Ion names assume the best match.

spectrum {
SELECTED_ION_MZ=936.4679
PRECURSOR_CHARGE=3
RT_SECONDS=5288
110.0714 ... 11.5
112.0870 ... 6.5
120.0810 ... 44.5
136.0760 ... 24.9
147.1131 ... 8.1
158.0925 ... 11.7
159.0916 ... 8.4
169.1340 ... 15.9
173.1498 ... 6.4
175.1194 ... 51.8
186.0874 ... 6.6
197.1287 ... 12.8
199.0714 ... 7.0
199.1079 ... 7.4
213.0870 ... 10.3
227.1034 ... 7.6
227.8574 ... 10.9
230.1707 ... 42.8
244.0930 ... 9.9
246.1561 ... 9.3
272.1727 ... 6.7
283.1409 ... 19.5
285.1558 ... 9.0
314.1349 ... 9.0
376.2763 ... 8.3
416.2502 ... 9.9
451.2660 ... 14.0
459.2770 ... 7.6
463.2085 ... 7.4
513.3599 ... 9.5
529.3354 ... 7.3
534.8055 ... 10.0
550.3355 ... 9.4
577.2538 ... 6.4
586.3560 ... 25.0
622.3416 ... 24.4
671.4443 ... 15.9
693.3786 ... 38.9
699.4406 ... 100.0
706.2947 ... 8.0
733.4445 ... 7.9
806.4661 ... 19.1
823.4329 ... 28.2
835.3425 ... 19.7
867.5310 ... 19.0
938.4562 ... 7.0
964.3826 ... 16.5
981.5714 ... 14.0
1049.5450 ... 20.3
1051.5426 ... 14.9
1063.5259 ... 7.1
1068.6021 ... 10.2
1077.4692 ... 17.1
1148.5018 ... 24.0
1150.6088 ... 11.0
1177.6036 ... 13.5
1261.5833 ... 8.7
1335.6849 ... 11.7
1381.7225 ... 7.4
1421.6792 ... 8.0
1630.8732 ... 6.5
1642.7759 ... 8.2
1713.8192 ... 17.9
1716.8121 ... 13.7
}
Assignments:
m/z 112.0870: imm(R-NH3)
m/z 120.0810: imm(F)
m/z 158.0925: y(1)-NH3
m/z 159.0916: imm(W)
m/z 175.1194: y(1)
m/z 186.0874: internal-AN
m/z 230.1707: intact tag
m/z 244.0930: internal-EN
m/z 283.1409: internal-PAN
m/z 416.2502: b(1)
m/z 463.2085: y(3)
m/z 529.3354: b(2)
m/z 577.2538: y(4)
m/z 586.3560: b(3)
m/z 671.4443: a(4)
m/z 699.4406: b(4)
m/z 706.2947: y(5)
m/z 835.3425: y(6)
m/z 867.5310: b(6)
m/z 964.3826: y(7)
m/z 981.5714: b(7)
m/z 1068.6021: b(8)
m/z 1077.4692: y(8)
m/z 1148.5018: y(9)
m/z 1261.5833: y(10)
m/z 1381.7225: b(11)-H2O
Possible sequences:
- [TMT6plex]-WIGLPANSTETFLALEEENC[Carbamidomethyl]QR 99%
PTMs: a TMT 6/10/11-plex tag on the N-terminus and carbamidomethylation on C20 | Calculated monoisotopic mass: 2806.3799 Da | Mass error: +0.7 ppm | Matched intensity: 52% | Precursor neutral mass: 2806.382 Da

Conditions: organism=Drosophila melanogaster. Sample conditions: extract: iPOND streptavidin pull-down of EdU-labelled nascent chromatin; multiplexed conditions: EdU pulse and thymidine chase replicates. The proteins had been digested by trypsin. Fragmentation type: HCD.